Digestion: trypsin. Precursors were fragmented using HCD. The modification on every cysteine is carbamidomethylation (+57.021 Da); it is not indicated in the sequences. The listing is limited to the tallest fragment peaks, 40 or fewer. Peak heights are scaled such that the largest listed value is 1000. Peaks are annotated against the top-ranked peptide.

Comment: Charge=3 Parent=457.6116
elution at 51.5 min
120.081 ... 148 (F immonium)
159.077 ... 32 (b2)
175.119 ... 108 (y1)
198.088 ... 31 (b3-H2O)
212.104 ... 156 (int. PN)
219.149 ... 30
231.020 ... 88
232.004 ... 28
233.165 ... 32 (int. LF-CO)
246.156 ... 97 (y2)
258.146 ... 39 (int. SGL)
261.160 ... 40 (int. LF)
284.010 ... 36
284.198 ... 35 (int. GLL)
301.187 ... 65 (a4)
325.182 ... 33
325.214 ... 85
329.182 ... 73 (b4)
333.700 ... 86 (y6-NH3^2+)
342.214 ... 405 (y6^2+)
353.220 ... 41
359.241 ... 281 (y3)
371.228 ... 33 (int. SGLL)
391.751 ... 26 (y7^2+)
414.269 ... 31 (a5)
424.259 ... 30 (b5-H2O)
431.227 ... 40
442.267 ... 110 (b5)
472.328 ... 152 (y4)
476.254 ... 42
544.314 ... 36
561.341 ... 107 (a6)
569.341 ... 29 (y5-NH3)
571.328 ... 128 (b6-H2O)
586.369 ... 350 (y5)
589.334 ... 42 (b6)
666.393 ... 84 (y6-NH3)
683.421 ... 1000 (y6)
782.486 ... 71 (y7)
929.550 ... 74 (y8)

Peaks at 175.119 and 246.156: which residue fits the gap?
With a residue mass of 71.037, alanine (A) matches the gap of 71.037.

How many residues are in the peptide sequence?
13 residues.

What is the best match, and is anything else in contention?
ASGLLFVPNILAR [0.99]